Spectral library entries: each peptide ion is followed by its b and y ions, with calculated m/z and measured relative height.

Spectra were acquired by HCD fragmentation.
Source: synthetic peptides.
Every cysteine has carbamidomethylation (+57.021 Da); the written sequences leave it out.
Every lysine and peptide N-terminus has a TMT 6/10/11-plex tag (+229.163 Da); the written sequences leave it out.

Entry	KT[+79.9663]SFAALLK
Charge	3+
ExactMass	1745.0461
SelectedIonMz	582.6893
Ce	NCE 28
|mass/charge|intensity [%]|Annotation|
|:-:|:-:|:-:|
|294.218|8|b1++|
|301.726|2|y3++|
|376.276|29|y1|
|384.725|100|b2++|
|428.241|27|b3++|
|489.360|37|y2|
|501.775|53|b4++|
|537.293|65|b5++|
|572.812|51|b6++|
|602.444|31|y3|
|629.354|39|b7++|
|673.481|39|y4|
|685.896|14|b8++|
|744.518|33|y5|
|891.586|13|y6|
|978.619|40|y7|

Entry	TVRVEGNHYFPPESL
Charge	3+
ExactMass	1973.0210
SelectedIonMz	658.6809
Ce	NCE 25
|mass/charge|intensity [%]|Annotation|
|:-:|:-:|:-:|
|132.102|2|y1|
|219.134|8|y2|
|445.229|5|y4|
|542.282|54|y5|
|561.815|14|b8++|
|643.346|39|b9++|
|689.350|3|y6|
|716.880|100|b10++|
|765.407|5|b11++|
|878.454|6|b13++|

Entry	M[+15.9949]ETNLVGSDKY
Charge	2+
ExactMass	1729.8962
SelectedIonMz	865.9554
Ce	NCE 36
|mass/charge|intensity [%]|Annotation|
|:-:|:-:|:-:|
|377.206|6|b1|
|506.248|6|b2|
|539.339|100|y2|
|607.296|3|b3|
|654.366|15|y3|
|721.339|10|b4|
|741.398|17|y4|
|775.418|2|b10++|
|798.419|89|y5|
|897.488|40|y6|
|933.491|6|b6|
|990.513|1|b7|
|1010.572|15|y7|
|1124.615|25|y8|
|1192.572|5|b9|
|1225.663|18|y9|
|1354.705|16|y10|

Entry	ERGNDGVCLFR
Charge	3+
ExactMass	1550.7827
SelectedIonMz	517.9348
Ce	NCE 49
|mass/charge|intensity [%]|Annotation|
|:-:|:-:|:-:|
|175.119|100|y1|
|258.161|15|b2++|
|322.187|26|y2|
|343.693|12|b4++|
|359.213|41|b1|
|401.206|79|b5++|
|429.717|69|b6++|
|435.271|18|y3|
|479.251|22|b7++|
|559.267|7|b8++|
|595.302|36|y4|
|597.296|2|y10++|
|686.378|6|b4|
|694.370|6|y5|
|751.392|27|y6|
|801.405|12|b5|
|858.427|12|b6|
|866.419|2|y7|
|957.495|4|b7|
|1037.483|5|y9|

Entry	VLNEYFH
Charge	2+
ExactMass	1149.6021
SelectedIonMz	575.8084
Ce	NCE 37
|mass/charge|intensity [%]|Annotation|
|:-:|:-:|:-:|
|156.077|100|y1|
|303.145|19|y2|
|329.239|20|b1|
|442.323|12|b2|
|466.208|2|y3|
|556.366|21|b3|
|685.408|71|b4|
|848.472|37|b5|
|995.540|9|b6|

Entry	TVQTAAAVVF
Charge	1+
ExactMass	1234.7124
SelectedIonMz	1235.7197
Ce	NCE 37
|mass/charge|intensity [%]|Annotation|
|:-:|:-:|:-:|
|331.218|40|b1|
|430.286|39|b2|
|558.345|60|b3|
|659.393|55|b4|
|730.430|78|b5|
|801.467|100|b6|
|872.504|80|b7|
|971.572|19|b8|
|1070.641|4|b9|

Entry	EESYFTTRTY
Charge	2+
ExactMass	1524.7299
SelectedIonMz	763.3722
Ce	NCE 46
|mass/charge|intensity [%]|Annotation|
|:-:|:-:|:-:|
|182.081|20|y1|
|359.213|57|b1|
|439.230|7|y3|
|488.255|61|b2|
|540.278|6|y4|
|575.287|100|b3|
|641.325|3|y5|
|738.351|55|b4|
|788.394|5|y6|
|885.419|15|b5|
|951.457|2|y7|
|986.467|4|b6|
|1038.489|4|y8|
|1087.515|2|b7|
|1167.532|3|y9|

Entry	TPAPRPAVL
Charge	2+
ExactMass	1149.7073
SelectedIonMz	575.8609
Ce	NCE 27
|mass/charge|intensity [%]|Annotation|
|:-:|:-:|:-:|
|132.102|1|y1|
|231.170|5|y2|
|331.218|100|b1|
|376.734|35|b5++|
|399.260|9|y4|
|410.756|1|y8++|
|460.779|3|b7++|
|499.308|9|b3|
|510.314|32|b8++|
|555.361|3|y5|
|652.414|3|y6|
|752.462|3|b5|
|820.504|57|y8|

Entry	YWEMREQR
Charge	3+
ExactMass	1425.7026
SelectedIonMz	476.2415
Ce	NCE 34
|mass/charge|intensity [%]|Annotation|
|:-:|:-:|:-:|
|175.119|10|y1|
|294.664|1|y4++|
|303.178|27|y2|
|360.185|100|y5++|
|393.234|11|b1|
|432.220|8|y3|
|498.252|9|b5++|
|517.745|4|y7++|
|562.773|15|b6++|
|579.313|15|b2|
|626.803|9|b7++|
|708.355|30|b3|
|839.396|1|b4|

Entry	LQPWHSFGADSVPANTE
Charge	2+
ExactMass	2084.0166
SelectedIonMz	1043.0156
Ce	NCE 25
|mass/charge|intensity [%]|Annotation|
|:-:|:-:|:-:|
|343.254|2|b1|
|363.151|4|y3|
|471.313|6|b2|
|531.241|100|y5|
|591.817|1|b8++|
|627.335|2|b9++|
|630.309|3|y6|
|684.849|9|b10++|
|717.341|1|y7|
|728.365|10|b11++|
|754.445|4|b4|
|777.899|11|b12++|
|826.425|2|b13++|
|861.944|5|b14++|
|891.504|5|b5|
|918.965|6|b15++|
|969.489|5|b16++|
|978.536|3|b6|
|1125.604|2|b7|
|1182.626|1|b8|
|1253.663|2|b9|
|1368.690|3|b10|
|1455.722|2|b11|
|1554.790|12|b12|

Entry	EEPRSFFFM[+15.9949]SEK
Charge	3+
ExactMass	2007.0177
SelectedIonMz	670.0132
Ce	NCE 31
|mass/charge|intensity [%]|Annotation|
|:-:|:-:|:-:|
|359.213|16|b1|
|370.197|3|y4++|
|371.208|12|b4++|
|376.276|22|y1|
|414.724|7|b5++|
|443.731|4|y5++|
|488.255|100|b2|
|505.318|17|y2|
|561.793|8|b7++|
|592.350|39|y3|
|635.327|11|b8++|
|708.845|7|b9++|
|739.386|12|y4|
|760.892|75|y10++|
|816.882|7|b11++|
|825.413|5|y11++|
|886.454|15|y5|
|1033.523|3|y6|
|1122.578|3|b7|
|1180.591|2|y7|
|1267.623|2|y8|
|1269.646|4|b8|
|1632.757|2|b11|

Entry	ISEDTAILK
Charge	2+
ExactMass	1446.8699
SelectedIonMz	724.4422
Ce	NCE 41
|mass/charge|intensity [%]|Annotation|
|:-:|:-:|:-:|
|343.254|63|b1|
|376.276|93|y1|
|430.286|24|b2|
|489.360|69|y2|
|559.329|24|b3|
|602.444|23|y3|
|673.481|18|y4|
|674.356|100|b4|
|774.529|23|y5|
|775.404|61|b5|
|846.441|89|b6|
|889.556|10|y6|
|959.525|37|b7|
|1018.598|5|y7|
|1072.609|13|b8|
|1105.630|14|y8|

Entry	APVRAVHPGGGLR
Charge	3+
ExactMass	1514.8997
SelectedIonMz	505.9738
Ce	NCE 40
|mass/charge|intensity [%]|Annotation|
|:-:|:-:|:-:|
|175.119|62|y1|
|278.664|9|y6++|
|301.207|29|b1|
|327.218|15|b4++|
|347.193|5|y7++|
|362.737|2|b5++|
|402.246|5|y4|
|412.271|5|b6++|
|459.267|14|y5|
|480.801|36|b7++|
|497.328|8|b3|
|529.327|2|b8++|
|556.320|100|y6|
|557.838|3|b9++|
|586.349|7|b10++|
|608.357|17|y12++|
|614.859|21|b11++|
|671.401|10|b12++|
|693.379|23|y7|
|724.467|2|b5|
|792.448|9|y8|
|823.535|3|b6|
|863.485|17|y9|
|960.594|6|b7|

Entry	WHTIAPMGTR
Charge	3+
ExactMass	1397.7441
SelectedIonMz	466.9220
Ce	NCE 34
|mass/charge|intensity [%]|Annotation|
|:-:|:-:|:-:|
|175.119|9|y1|
|277.158|42|b2++|
|281.144|41|y5++|
|316.663|3|y6++|
|327.682|78|b3++|
|333.188|16|y3|
|384.224|7|b4++|
|416.250|14|b1|
|419.742|9|b5++|
|464.229|24|y4|
|468.269|2|b6++|
|553.308|30|b2|
|561.281|100|y5|
|632.318|61|y6|
|654.356|17|b3|
|745.403|14|y7|
|767.440|5|b4|
|838.477|3|b5|
|846.450|4|y8|